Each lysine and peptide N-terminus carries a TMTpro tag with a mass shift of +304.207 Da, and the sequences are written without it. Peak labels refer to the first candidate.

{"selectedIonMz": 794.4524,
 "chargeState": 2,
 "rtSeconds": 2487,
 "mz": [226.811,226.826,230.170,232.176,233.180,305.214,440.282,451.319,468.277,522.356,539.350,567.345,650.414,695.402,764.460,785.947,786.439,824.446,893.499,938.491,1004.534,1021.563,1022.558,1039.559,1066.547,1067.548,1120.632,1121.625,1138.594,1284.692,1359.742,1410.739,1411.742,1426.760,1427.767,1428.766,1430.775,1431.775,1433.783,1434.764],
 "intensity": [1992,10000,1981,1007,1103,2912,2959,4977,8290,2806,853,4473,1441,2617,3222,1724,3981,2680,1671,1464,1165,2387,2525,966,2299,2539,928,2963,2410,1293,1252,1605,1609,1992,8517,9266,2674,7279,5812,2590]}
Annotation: 451.32: y1, 522.36: y2, 650.41: y3, 764.46: y4, 893.50: y5, 1021.56: y6, 1120.63: y7, 468.28: b1, 567.35: b2, 695.40: b3, 824.45: b4, 938.49: b5, 1066.55: b6, 1004.53: y6-NH3, 440.28: a1, 539.35: a2, 305.21: cleaved tag, 1022.56: y6 13C, 1067.55: b6 13C
Proposed sequence: YVQENQAK (confidence 99%)
Modifications: only the fixed ones
Molecular formula: C58[13C]14H116N14[15N]4O21
Calculated mass: 1586.8914 Da
Matched intensity: 42%
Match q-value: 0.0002
From protein: Putative N-acetylglucosaminyltransferase (Bd1672, Q6MMG0)
Protein positions: 261-268
Stretches of unproven order: none

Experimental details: Sample source (organism): Bdellovibrio bacteriovorus HD100. Conditions of this sample: strain: HD100 and K-12 MG1655; material: cell pellet; genotype: wild type; medium: Ca/HEPES buffer. Digested with trypsin. The spectra were recorded on Orbitrap Fusion Lumos.